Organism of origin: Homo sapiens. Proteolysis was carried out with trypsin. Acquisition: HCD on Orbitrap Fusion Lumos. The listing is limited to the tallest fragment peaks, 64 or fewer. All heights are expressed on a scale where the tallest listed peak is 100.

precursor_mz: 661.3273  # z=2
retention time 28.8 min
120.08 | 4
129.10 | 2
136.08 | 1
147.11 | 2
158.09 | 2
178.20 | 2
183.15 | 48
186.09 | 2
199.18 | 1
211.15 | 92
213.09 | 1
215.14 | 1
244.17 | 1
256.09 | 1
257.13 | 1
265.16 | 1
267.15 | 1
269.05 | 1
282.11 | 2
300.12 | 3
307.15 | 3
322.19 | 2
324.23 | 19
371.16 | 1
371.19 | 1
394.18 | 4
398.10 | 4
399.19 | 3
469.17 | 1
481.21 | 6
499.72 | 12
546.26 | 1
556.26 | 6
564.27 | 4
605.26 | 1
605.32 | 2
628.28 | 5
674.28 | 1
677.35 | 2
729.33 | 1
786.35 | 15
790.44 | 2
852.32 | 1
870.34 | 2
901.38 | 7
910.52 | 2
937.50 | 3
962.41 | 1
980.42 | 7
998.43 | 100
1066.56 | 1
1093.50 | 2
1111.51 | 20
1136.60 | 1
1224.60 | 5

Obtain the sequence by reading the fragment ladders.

The neutral mass of the precursor (m/z 661.3273, 2+) is 1320.640 Da.

y series, read from the C-terminus, starting from water plus a proton (19.018):
y1 147.11: +128.09 = K
y2 307.15: +160.04 = C(+57.02)
y3 394.18: +87.03 = S
y4 481.21: +87.03 = S
y5 628.28: +147.07 = F
y6 729.33: +101.05 = T
y7 786.35: +57.02 = G
y8 901.38: +115.03 = D
y9 998.43: +97.05 = P
y10 1111.51: +113.08 = L/I
y11 1224.60: +113.09 = L/I
Going from the last y ion to the whole peptide (MH+): 97.05 = P

Series: b; read from: N-terminus; start: a proton (1.007):
b2 211.15: +210.14 = a gap (could be L/I + P, in either order)
b3 324.23: +113.08 = L/I

The assignment is PLLPDGTFSSC[Carbamidomethyl]K, and calculation gives its mass as 1320.638 Da. The ladders do not distinguish L from I.

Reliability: 99%
Peak assignments: y9 998.43, b2 211.15, a2 183.15, y10 1111.51, b3 324.23, y7 786.35, y9++ 499.72, y8 901.38, y9-H2O 980.42, y10++ 556.26, y4 481.21, y5 628.28, y11 1224.60, Imm-F 120.08, y3 394.18, y2 307.15, y1 147.11, y1-H2O 129.10, y10-H2O 1093.50, y6 729.33, internal PDGTFS 605.26, internal PDGT 371.16, internal PD 213.09